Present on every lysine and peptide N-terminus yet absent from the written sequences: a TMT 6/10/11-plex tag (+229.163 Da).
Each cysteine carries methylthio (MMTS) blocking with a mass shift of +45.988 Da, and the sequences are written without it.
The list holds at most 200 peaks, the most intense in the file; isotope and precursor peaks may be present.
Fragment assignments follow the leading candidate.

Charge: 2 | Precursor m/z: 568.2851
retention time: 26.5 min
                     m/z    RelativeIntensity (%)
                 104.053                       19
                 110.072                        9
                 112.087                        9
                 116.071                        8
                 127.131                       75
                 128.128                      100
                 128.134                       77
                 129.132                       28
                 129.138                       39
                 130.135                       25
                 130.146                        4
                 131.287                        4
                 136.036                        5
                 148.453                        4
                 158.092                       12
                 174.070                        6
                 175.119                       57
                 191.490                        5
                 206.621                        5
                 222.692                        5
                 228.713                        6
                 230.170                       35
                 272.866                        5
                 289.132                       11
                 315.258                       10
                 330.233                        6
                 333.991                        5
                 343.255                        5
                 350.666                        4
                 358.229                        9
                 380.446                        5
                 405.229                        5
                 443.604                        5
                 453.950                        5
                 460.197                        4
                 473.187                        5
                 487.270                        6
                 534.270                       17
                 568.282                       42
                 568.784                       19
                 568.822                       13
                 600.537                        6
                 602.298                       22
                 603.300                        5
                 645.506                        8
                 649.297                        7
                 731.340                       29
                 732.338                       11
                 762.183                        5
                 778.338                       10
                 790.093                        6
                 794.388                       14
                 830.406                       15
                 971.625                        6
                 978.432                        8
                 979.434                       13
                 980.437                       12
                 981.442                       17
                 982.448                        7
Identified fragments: y(1) at 175.119, y(3) at 405.229, y(4) at 534.270, y(5) at 649.297, y(6) at 778.338, b(1) at 358.229, b(2) at 487.270, b(3) at 602.298, b(4) at 731.340, b(5) at 830.406, y(1)-17 at 158.092, y(2)-17 at 289.132, a(1) at 330.233, precursor^2+ at 568.282, EDEV internal at 473.187, imm(M) at 104.053, imm(R-17) at 112.087, whole tag at 230.170, tag reporter at 127.131, tag reporter at 128.128, tag reporter at 128.134, tag reporter at 129.132, tag reporter at 129.138, tag reporter at 130.135, tag reporter at 130.146, precursor^2+ isotope at 568.784, b(3) isotope at 603.300, b(4) isotope at 732.338
Potential peptides: {"QEDEVMR": "secure, 99%"}
Formula: C43[13C]4H79N12[15N]O17S
Calculated mass: 1134.5542 Da
Intensity explained: 76%
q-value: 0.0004
Source protein: Actin-related protein 2/3 complex subunit 3 (ARPC3, G1T277)
Residues: 124-130
Taxon: Oryctolagus cuniculus
Stretches of unproven order: none

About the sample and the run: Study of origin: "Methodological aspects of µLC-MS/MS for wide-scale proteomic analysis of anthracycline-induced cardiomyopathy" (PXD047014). The sample was taken from Oryctolagus cuniculus. The sample: strain: New Zealand White; material: left ventricular myocardium; tmt channels: daunorubicin-treated and saline control, 3 animals each. Proteins were cut into peptides with trypsin. Precursors were fragmented using HCD; instrument: Q Exactive.